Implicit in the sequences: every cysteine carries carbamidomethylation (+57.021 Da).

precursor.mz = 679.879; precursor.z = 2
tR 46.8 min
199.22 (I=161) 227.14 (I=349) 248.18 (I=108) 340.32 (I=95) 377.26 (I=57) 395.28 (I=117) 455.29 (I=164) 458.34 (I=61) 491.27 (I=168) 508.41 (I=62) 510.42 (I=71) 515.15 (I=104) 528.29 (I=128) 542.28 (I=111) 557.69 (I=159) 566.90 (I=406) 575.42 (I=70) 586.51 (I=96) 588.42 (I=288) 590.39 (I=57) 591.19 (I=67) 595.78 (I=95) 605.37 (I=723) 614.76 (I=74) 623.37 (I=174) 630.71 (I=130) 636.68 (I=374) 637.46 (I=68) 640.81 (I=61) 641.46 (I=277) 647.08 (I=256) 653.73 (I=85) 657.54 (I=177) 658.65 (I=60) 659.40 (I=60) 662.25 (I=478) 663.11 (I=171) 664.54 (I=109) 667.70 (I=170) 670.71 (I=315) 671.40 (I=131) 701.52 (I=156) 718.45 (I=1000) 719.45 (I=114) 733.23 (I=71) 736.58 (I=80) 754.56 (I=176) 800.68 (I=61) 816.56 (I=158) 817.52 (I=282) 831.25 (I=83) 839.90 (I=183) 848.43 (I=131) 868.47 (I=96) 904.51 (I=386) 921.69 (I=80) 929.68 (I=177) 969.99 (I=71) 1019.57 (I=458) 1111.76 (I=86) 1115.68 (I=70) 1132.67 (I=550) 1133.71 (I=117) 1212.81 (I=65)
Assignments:
mz,ion
248.18,y2
377.26,y3
491.27,y4
605.37,y5
718.45,y6
817.52,y7
904.51,y8
1019.57,y9
510.42,y9^2
1132.67,y10
566.90,y10^2
227.14,b2
340.32,b3
455.29,b4
542.28,b5
641.46,b6
754.56,b7
868.47,b8
1111.76,b10
1212.81,b11
588.42,y5-NH3
1115.68,y10-NH3
736.58,b7-H2O
199.22,a2
623.37,y11^2 or b6-H2O
670.71,prec-H2O^2
719.45,y6 13C
1133.71,y10 13C
Ranked matches:
1. LLLDSVLNNETK (99%)
Modifications: none
Molecular formula: C59H103N15O21
Theoretical neutral mass: 1357.7453 Da
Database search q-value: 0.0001
Protein: Large ribosomal subunit protein uL23m (Tb11.03.0260, Q387G3)
Organism: Trypanosoma brucei
Residues whose order the peaks leave open: none

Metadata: Sample: Trypanosoma brucei brucei TREU927. Cleavage enzyme: trypsin. Tandem mass spectra were obtained on LTQ Orbitrap Elite. Fragment tolerance: 0.5 m/z.